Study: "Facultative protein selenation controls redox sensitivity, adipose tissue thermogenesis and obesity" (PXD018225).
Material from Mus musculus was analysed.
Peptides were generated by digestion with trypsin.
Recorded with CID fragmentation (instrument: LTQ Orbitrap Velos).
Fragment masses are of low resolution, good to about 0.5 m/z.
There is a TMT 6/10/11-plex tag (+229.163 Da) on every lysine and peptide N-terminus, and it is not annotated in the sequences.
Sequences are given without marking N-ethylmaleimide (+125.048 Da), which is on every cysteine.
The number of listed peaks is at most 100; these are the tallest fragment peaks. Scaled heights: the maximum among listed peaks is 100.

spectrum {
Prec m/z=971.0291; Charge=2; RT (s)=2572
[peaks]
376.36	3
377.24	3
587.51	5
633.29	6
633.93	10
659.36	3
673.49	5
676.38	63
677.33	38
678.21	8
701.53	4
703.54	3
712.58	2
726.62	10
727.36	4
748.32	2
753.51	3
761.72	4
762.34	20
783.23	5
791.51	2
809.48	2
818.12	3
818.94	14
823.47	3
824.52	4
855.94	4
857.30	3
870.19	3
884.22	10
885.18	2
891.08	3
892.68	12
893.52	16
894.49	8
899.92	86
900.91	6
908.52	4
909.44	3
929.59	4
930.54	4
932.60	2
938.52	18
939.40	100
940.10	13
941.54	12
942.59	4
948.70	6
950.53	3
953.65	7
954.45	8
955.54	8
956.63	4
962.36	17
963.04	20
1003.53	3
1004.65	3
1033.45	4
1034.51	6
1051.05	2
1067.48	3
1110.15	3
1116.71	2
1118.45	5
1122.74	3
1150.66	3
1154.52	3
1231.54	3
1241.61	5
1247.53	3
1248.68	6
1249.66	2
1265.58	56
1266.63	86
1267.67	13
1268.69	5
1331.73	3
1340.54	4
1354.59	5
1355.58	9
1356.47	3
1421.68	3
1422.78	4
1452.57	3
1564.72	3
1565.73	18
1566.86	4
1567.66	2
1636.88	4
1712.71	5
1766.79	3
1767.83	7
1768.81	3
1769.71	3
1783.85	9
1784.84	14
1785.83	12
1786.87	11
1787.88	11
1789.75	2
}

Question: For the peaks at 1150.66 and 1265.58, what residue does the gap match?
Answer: gap=114.92; residue=aspartate (D); residue mass=115.03

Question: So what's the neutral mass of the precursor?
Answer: 1940.044 Da = 2 × (m/z − 1.00728).

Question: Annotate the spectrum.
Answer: 676.38 [y5], 791.51 [y6], 938.52 [y7], 1354.59 [y11], 587.51 [b1], 701.53 [b2], 1003.53 [b5], 1150.66 [b6], 1265.58 [b7], 726.62 [b8 2+], 884.22 [b11 2+], 659.36 [y5-NH3], 1248.68 [b7-NH3], 673.49 [a2], 962.36 [precursor-H2O 2+], 1249.66 [b7-NH3 13C]

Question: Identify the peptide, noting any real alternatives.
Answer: KNSSQFDWALMR
Match confidence: 99%

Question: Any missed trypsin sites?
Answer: Count: 1. Location: after K1.